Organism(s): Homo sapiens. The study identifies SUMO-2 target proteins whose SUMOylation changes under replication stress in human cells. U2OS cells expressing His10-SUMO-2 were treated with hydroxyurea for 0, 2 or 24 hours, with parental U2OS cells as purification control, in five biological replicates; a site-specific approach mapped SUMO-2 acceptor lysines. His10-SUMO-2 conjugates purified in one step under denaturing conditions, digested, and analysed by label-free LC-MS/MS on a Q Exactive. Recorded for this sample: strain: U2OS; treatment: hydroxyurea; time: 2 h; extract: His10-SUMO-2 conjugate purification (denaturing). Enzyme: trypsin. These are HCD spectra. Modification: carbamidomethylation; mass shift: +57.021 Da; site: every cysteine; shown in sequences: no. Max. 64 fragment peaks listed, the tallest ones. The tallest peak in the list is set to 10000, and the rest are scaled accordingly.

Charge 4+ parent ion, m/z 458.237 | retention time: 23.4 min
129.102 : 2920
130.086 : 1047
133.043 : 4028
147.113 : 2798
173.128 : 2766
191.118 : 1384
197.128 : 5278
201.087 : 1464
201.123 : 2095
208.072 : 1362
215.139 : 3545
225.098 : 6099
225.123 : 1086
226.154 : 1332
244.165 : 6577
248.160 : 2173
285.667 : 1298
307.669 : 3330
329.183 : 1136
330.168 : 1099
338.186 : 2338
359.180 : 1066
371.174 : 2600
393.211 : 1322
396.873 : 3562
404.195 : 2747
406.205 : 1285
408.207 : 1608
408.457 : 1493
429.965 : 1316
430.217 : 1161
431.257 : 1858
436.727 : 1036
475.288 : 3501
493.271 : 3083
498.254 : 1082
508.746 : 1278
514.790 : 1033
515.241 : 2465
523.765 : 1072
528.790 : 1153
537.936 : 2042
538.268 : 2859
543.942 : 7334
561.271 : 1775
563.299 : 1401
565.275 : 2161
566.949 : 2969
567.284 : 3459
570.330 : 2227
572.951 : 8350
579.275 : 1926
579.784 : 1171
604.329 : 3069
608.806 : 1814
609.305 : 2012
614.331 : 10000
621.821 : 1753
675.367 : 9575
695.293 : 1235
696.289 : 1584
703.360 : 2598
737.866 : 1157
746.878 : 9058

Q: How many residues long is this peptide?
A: A total of 16 residues.

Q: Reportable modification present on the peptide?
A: None to report.

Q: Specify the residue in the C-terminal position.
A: K, that is, lysine.

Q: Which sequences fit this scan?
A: LSHSGLRPHACPLCPK, 0.99

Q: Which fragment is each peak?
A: 147.11 y1 +K, 244.17 y2 +P, 404.20 y3 +C, 614.33 y5 +PL, 307.67 y5^2, 703.36 y12^2, 746.88 y13^2 +S, 498.25 y13^3, 543.94 y14^3 +H, 408.21 y14^4, 572.95 y15^3 +S, 429.97 y15^4, 201.12 b2 +LS, 338.19 b3 +H, 493.27 b9^2, 329.18 b9^3, 528.79 b10^2 +A, 608.81 b11^2 +C, 406.21 b11^3, 129.10 y1-H2O, 130.09 y1-NH3, 226.15 y2-H2O, 737.87 y13-H2O^2, 173.13 a2, 225.10 int SH, 371.17 int CPL, 133.04 C(cam) immonium, 408.46 y14^4 13C, 430.22 y15^4 13C, 609.31 b11^2 13C